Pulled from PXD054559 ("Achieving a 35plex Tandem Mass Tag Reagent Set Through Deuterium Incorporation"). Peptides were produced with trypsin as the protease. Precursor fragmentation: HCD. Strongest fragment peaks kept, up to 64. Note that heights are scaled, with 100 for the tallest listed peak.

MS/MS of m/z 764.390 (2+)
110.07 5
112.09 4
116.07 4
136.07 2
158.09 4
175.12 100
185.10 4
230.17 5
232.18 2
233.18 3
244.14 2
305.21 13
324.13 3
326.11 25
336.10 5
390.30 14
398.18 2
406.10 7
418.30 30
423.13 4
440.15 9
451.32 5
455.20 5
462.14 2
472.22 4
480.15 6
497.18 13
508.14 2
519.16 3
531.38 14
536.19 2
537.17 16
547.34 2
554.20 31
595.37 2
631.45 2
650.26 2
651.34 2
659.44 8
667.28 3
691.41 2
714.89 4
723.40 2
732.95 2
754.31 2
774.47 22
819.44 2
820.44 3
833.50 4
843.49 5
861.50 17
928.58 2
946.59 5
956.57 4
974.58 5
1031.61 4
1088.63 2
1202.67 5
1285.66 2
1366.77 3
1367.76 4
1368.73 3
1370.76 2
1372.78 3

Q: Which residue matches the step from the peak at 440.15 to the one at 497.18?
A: A residue mass of 57.02, that of glycine (G), matches the observed gap of 57.03.

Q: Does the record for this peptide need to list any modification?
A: Yes, it carries a TMTpro tag on the N-terminus and trioxidation on C10.

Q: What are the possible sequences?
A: [TMTpro]-ILQDSLGGNC[Trioxidation]R
ID confidence: probable, 90%

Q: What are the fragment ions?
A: 175.12 is y1 | 326.11 is y2 | 440.15 is y3 | 497.18 is y4 | 554.20 is y5 | 667.28 is y6 | 754.31 is y7 | 418.30 is b1 | 531.38 is b2 | 659.44 is b3 | 774.47 is b4 | 861.50 is b5 | 974.58 is b6 | 1031.61 is b7 | 1088.63 is b8 | 1202.67 is b9 | 158.09 is y1-NH3 | 423.13 is y3-NH3 | 480.15 is y4-NH3 | 537.17 is y5-NH3 | 650.26 is y6-NH3 | 843.49 is b5-H2O | 956.57 is b6-H2O | 390.30 is a1 | 631.45 is a3 | 833.50 is a5 | 946.59 is a6 | 112.09 is immonium R-NH3 | 305.21 is whole tag